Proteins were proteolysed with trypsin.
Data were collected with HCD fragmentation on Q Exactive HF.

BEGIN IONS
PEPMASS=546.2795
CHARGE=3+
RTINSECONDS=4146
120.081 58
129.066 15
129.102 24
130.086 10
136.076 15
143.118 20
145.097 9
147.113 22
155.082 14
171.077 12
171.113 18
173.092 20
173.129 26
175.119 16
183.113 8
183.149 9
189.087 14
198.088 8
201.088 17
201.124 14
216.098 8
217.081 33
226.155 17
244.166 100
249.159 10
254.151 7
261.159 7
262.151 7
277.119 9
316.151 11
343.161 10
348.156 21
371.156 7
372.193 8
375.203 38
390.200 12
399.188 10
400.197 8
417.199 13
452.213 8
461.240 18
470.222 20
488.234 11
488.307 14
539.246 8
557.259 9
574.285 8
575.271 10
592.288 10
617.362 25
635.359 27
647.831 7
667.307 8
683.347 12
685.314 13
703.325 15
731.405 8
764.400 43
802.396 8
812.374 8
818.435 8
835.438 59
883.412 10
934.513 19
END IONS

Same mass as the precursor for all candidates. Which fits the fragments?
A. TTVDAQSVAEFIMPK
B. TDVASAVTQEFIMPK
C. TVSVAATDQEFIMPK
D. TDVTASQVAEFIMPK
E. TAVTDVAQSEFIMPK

Best fit: D
Matched fragment ions of the b and y series: 11 for A, 7 for B, 6 for C, 14 for D and 8 for E.

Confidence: 0.99
What each peak is:
147.113  y1
244.166  y2
375.203  y3
635.359  y5
764.400  y6
835.438  y7
934.513  y8
217.081  b2
316.151  b3
417.199  b4
488.234  b5
575.271  b6
703.325  b7
802.396  b8
129.102  y1-H2O
130.086  y1-NH3
226.155  y2-H2O
399.188  b4-H2O
470.222  b5-H2O
557.259  b6-H2O
685.314  b7-H2O
189.087  a2
143.118  VA-CO internal
145.097  TA-CO internal
155.082  TA-H2O internal
171.113  VA internal
173.092  TA internal
173.129  VT-CO internal
183.113  VT-H2O internal
198.088  SQ-H2O internal
201.088  AE internal
201.124  VT internal
216.098  SQ internal
261.159  FI internal
277.119  EF internal
348.156  AEF internal
372.193  EFI-H2O internal
390.200  EFI internal
461.240  AEFI internal
120.081  imm. F